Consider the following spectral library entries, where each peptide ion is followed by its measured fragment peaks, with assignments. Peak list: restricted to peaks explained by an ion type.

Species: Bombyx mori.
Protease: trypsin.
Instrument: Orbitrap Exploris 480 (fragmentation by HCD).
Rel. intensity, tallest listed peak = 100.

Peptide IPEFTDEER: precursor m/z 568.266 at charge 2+
120.081 11 [F immonium]; 158.093 26 [y1-NH3+]; 175.119 64 [y1+]; 183.150 14 [a2+]
211.144 8 [b2+]; 287.138 5 [y2-NH3+]; 304.162 17 [y2+]; 340.188 4 [b3+]
374.172 7 [internal-PEF]; 433.206 23 [y3+]; 502.720 7 [y8-H2O++]; 511.726 45 [y8++]
548.234 11 [y4+]; 649.281 33 [y5+]; 778.334 4 [y6-H2O+]; 796.349 100 [y6+]
907.384 14 [y7-H2O+]; 925.391 73 [y7+]; 1022.445 35 [y8+]
Confidence: confident

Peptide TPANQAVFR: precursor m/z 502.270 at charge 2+
112.088 4 [R-NH3 immonium]; 120.081 12 [F immonium]; 141.102 22 [internal-PA-CO]; 158.093 7 [y1-NH3+]
169.098 21 [internal-PA]; 171.113 41 [a2+]; 175.119 37 [y1+]; 199.108 27 [b2+]
242.152 5 [a3+]; 252.134 11 [b3-H2O+]; 270.145 10 [b3+]; 283.140 10 [internal-PAN]
305.162 9 [y2-NH3+]; 314.147 8 [internal-ANQ]; 322.190 16 [y2+]; 384.189 5 [b4+]
421.258 15 [y3+]; 443.234 18 [y8-NH3++]; 451.747 57 [y8++]; 492.295 30 [y4+]
620.353 30 [y5+]; 717.372 9 [y6-NH3+]; 734.396 74 [y6+]; 788.405 10 [y7-NH3+]
805.433 100 [y7+]; 902.483 19 [y8+]
Confidence: confident

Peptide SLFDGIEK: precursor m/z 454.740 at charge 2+
102.055 1 [E immonium]; 120.081 20 [F immonium]; 129.103 6 [y1-H2O+]; 130.087 4 [y1-NH3+]
143.118 3 [internal-GI-CO]; 147.113 7 [y1+]; 171.113 2 [internal-GI]; 173.129 100 [a2+]
201.124 13 [b2+]; 235.108 1 [internal-FD-CO]; 258.145 11 [y2-H2O+]; 263.104 3 [internal-FD]
276.156 12 [y2+]; 286.141 3 [internal-DGI]; 320.125 13 [internal-FDG]; 389.240 2 [y3+]
415.185 2 [internal-DGIE]; 433.209 2 [internal-LFDG]; 446.262 14 [y4+]; 561.289 11 [y5+]
690.346 2 [y6-H2O+]; 708.358 36 [y6+]; 821.445 1 [y7+]
Confidence: confident

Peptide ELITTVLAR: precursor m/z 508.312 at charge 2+
158.093 6 [y1-NH3+]; 175.120 27 [y1+]; 199.181 13 [internal-LI-CO]; 201.124 18 [internal-TV]
215.140 86 [a2+]; 225.123 13 [b2-H2O+]; 227.177 5 [internal-LI]; 243.134 37 [b2+]
246.157 10 [y2+]; 284.162 6 [internal-TTV-H2O]; 302.172 4 [internal-TTV]; 342.214 6 [y3-NH3+]
359.241 19 [y3+]; 439.257 5 [b4-H2O+]; 458.310 22 [y4+]; 559.357 41 [y5+]
642.391 3 [y6-H2O+]; 660.405 100 [y6+]; 773.489 55 [y7+]
Confidence: confident

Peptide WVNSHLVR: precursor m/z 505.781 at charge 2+
159.092 38 [W immonium]; 175.120 23 [y1+]; 257.162 18 [y2-NH3+]; 258.164 26 [a2+]
497.270 25 [prec-NH3++]; 611.364 14 [y5+]; 725.407 54 [y6+]; 819.423 100 [b7-NH3+]
824.478 18 [y7+]
Confidence: probable

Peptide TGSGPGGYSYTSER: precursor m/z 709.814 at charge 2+
155.082 22 [internal-GP]; 159.077 32 [b2+]; 175.119 31 [y1+]; 212.103 19 [internal-GPG]
228.099 12 [b3-H2O+]; 246.108 8 [b3+]; 269.125 9 [internal-GPGG]; 285.120 18 [b4-H2O+]
303.131 7 [b4+]; 304.165 5 [y2+]; 375.167 6 [internal-PGGY]; 391.195 15 [y3+]
439.196 9 [b6-H2O+]; 492.243 24 [y4+]; 496.216 6 [b7-H2O+]; 549.745 6 [y10-H2O++]
558.753 100 [y10++]; 578.258 7 [y11-H2O++]; 587.263 32 [y11++]; 621.774 9 [y12-H2O++]
650.289 7 [y13-H2O++]; 655.306 32 [y5+]; 700.804 16 [prec-H2O++]; 742.339 93 [y6+]
905.403 56 [y7+]; 962.424 71 [y8+]; 1019.446 100 [y9+]; 1116.498 83 [y10+]
1173.520 33 [y11+]; 1260.550 12 [y12+]
Confidence: confident